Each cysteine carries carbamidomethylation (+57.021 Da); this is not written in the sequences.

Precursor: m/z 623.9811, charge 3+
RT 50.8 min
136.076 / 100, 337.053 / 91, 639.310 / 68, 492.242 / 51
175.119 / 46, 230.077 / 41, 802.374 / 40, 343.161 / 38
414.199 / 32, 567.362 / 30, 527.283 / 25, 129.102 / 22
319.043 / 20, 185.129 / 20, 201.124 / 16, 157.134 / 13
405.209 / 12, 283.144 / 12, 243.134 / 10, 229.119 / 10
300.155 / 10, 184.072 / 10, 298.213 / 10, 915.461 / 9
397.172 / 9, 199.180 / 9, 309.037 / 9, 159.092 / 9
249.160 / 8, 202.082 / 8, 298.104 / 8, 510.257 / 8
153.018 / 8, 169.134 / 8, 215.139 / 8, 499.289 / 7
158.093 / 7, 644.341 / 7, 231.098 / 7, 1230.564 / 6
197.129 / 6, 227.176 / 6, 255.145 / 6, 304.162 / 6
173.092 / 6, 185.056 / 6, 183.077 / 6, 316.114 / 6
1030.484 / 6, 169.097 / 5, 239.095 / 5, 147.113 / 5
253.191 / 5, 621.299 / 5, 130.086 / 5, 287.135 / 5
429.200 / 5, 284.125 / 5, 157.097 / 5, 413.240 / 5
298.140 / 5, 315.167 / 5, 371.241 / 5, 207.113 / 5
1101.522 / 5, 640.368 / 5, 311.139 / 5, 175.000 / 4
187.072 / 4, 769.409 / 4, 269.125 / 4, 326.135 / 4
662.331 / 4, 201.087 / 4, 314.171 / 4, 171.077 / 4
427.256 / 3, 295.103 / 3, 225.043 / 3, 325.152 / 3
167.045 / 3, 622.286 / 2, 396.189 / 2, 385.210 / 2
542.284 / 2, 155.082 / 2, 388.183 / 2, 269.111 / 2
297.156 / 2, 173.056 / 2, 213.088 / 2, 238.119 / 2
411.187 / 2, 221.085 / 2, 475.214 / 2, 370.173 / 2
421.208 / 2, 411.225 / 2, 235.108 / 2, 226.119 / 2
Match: NDIALIEADLYFSTER
Conf.: 99%
Cleavages seen: 14 of 15
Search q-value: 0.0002
Precursor neutral mass: 1868.921 Da
Matched peaks: imm. Y = 136.076, internal-IA-CO = 157.134, y1-NH3+ = 158.093, internal-EA-CO = 173.092, y1+ = 175.119, internal-EA-H2O = 183.077, internal-IA = 185.129, internal-AD = 187.072, internal-LI-CO = 199.180, internal-EA = 201.087, internal-DI-CO = 201.124, a2+ = 202.082, internal-FS-CO = 207.113, internal-TE-H2O = 213.088, internal-IE-CO = 215.139, internal-LI = 227.176, internal-DI = 229.119, b2+ = 230.077, internal-TE = 231.098, internal-FS = 235.108, internal-IE = 243.134, internal-YF-CO = 283.144, y2-NH3+ = 287.135, internal-EAD-H2O = 298.104, internal-IAL = 298.213, internal-DIA = 300.155, y2+ = 304.162, internal-YF = 311.139, internal-IEA = 314.171, a3+ = 315.167, internal-EAD = 316.114, b3-H2O+ = 325.152, b3-NH3+ = 326.135, b3+ = 343.161, y3-NH3+ = 388.183, b4-H2O+ = 396.189, b4-NH3+ = 397.172, y3+ = 405.209, internal-DIAL = 413.240, b4+ = 414.199, internal-ALIE = 427.256, internal-IEAD = 429.200, y4-NH3+ = 475.214, y4+ = 492.242, a5+ = 499.289, b5-NH3+ = 510.257, b5+ = 527.283, y5-H2O+ = 621.299, y5-NH3+ = 622.286, y5+ = 639.310, b6+ = 640.368, b7+ = 769.409, y6+ = 802.374, y7+ = 915.461, y8+ = 1030.484, y9+ = 1101.522, y10+ = 1230.564

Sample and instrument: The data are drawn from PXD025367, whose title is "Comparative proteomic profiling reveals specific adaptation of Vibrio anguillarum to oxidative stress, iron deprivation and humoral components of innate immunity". Material from Vibrio anguillarum was analysed. The study examines how the fish pathogen Vibrio anguillarum adapts its proteome to conditions mimicking vibriosis: growth phase, oxidative stress, iron limitation and exposure to salmon serum (complement). Cell pellets and secretomes were profiled by label-free proteomics. For digestion, trypsin was used. Instrument used: Q Exactive. Fragmentation used: HCD.